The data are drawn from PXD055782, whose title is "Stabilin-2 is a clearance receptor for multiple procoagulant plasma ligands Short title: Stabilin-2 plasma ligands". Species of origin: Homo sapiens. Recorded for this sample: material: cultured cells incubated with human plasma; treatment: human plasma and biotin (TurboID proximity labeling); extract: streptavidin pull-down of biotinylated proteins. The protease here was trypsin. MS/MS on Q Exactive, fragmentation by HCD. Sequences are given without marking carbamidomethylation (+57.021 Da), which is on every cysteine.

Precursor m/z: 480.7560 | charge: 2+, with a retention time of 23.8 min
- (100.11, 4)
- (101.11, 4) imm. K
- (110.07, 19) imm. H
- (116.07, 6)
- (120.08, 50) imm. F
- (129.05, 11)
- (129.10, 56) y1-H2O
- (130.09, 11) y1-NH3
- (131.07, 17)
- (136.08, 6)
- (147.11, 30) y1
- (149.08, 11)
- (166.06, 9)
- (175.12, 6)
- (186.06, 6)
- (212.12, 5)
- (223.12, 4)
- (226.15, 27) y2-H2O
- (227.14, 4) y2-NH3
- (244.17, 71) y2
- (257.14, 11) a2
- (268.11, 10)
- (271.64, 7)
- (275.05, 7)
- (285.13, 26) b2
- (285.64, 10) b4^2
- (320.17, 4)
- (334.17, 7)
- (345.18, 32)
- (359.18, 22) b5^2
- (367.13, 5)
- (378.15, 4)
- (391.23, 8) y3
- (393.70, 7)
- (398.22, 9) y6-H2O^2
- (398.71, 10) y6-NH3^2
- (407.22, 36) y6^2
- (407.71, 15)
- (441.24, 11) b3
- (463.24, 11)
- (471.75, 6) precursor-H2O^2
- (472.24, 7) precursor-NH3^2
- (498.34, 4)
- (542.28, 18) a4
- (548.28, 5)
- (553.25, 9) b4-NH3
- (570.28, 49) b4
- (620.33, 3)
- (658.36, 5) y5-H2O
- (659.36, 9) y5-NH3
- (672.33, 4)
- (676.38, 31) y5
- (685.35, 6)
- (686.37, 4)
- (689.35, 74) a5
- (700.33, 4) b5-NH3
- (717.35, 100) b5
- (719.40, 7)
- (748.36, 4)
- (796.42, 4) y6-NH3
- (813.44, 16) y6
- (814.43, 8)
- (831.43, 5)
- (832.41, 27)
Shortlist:
1. FHREFPK	almost certain
Precursor error: -0.3 ppm | Intensity explained: 73% | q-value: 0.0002 | Source protein: Acetyl-CoA carboxylase 1 (ACACA, Q13085) | Location: 1348-1354 | Taxon: Homo sapiens | Observed mass: 959.497 Da